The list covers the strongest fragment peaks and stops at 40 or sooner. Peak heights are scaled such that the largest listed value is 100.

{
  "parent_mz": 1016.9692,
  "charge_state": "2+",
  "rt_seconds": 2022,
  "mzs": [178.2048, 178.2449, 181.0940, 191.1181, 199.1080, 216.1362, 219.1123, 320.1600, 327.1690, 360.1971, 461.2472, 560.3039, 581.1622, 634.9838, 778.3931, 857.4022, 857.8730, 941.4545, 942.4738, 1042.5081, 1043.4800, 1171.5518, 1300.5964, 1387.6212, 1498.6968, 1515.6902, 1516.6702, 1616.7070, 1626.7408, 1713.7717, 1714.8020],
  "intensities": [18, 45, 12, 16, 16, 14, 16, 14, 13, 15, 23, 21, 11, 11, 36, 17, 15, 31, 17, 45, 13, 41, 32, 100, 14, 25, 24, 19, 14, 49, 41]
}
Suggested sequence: AFTPTQSEETYSMVTANR
Probability correct: 99%
PTMs: none
Theoretical neutral mass: 2031.9208 Da
Precursor mass error: +1.5 ppm
Matched intensity: 68%
Cleavages seen: 13 of 17
Measured neutral mass: 2031.924 Da
Residues the ladder does not order: A1-F2, S12-M13, A16-R18
Fragment assignments: 191.1181 = a2 | 199.1080 = int(TP) | 219.1123 = b2 | 320.1600 = b3 | 327.1690 = int(PTQ) | 360.1971 = y3 | 461.2472 = y4 | 560.3039 = y5 | 778.3931 = y7 | 857.4022 = y15^2+ | 941.4545 = y8 | 1042.5081 = y9 | 1171.5518 = y10 | 1300.5964 = y11 | 1387.6212 = y12 | 1515.6902 = y13 | 1616.7070 = y14 | 1713.7717 = y15

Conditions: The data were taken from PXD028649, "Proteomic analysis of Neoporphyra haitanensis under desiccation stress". Taxon: Pyropia haitanensis. Recorded for this sample: material: thalli; treatment: desiccation to 5% relative water content. The proteins had been digested by trypsin. Mass spectrometer Orbitrap Fusion Lumos, fragmentation HCD.